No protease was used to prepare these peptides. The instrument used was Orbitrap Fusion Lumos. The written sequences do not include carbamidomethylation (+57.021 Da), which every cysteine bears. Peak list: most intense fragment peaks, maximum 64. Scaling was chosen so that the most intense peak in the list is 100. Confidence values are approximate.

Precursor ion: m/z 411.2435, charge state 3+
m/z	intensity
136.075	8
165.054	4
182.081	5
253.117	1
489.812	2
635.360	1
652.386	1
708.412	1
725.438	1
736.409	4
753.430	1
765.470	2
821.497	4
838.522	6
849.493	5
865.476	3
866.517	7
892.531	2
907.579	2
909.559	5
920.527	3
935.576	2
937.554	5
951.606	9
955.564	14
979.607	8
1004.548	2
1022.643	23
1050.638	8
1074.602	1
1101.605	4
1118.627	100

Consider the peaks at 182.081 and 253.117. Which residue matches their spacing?
Delta = 71.036; match: alanine (A) (residue mass 71.037).

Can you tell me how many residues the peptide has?
Peptide length = 10 residues.

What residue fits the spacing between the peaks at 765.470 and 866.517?
The distance between the peaks is 101.047, which fits the residue mass of threonine (T), 101.048.

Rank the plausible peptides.
IPRIERTLAY (95%)

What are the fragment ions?
136.08 immonium Y
182.08 y1+
253.12 y2+
652.39 internal PRIER
753.43 internal PRIERT
765.47 b6+
838.52 a7+
849.49 b7-NH3+
865.48 y7+
866.52 b7+
951.61 a8+
979.61 b8+
1004.55 y8-NH3+
1022.64 a9+
1050.64 b9+
1101.61 y9-NH3+
1118.63 y9+

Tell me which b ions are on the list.
b6, b7, b8 and b9.

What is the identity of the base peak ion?
Peak m/z 1118.627 -> y9+: the last 9 residues (PRIERTLAY), charge 1+.